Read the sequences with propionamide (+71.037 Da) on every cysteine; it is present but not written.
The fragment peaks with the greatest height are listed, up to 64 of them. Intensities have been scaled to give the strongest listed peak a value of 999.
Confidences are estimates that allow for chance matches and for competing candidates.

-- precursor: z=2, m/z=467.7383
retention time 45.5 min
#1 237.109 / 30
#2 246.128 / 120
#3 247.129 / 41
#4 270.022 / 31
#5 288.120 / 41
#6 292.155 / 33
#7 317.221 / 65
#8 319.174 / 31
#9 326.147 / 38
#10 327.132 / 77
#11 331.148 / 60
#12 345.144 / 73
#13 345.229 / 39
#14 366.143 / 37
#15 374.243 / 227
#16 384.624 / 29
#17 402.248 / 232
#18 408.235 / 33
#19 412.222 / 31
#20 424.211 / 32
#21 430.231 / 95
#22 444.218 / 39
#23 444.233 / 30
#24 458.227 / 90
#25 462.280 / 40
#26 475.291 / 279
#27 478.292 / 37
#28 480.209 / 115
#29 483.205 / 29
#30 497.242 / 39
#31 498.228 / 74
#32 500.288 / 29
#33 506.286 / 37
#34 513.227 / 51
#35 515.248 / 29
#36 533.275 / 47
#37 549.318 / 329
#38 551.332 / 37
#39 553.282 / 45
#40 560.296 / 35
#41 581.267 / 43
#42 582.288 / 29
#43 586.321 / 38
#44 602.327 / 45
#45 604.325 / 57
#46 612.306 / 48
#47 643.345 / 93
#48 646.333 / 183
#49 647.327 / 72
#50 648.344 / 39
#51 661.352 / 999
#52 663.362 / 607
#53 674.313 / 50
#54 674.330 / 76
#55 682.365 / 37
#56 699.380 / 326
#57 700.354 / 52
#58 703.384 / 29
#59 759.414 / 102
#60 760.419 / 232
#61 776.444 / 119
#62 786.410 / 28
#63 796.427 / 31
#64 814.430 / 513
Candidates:
#1 CVGETGIGK (50%)
#2 CVGETGLGK (50%)
These differ only by I and L, which have the same mass.
Precursor neutral mass: 933.462 Da
Fragment ions (top candidate): y3 = 317.221, y4 = 374.243, y5 = 475.291, y6 = 604.325, y7 = 661.352, y8 = 760.419, b3 = 331.148, y6-H2O = 586.321, y7-H2O = 643.345, a2 = 246.128, int(GET) = 288.120, int(GETG) = 345.144

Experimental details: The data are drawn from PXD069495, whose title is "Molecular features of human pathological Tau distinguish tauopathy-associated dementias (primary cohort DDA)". Species: Homo sapiens. Experimental condition: material: cerebral cortex; clinical group: Alzheimer disease; extract: sarkosyl-insoluble fraction. Proteolysis was carried out with trypsin. Instrument for these spectra: timsTOF Pro.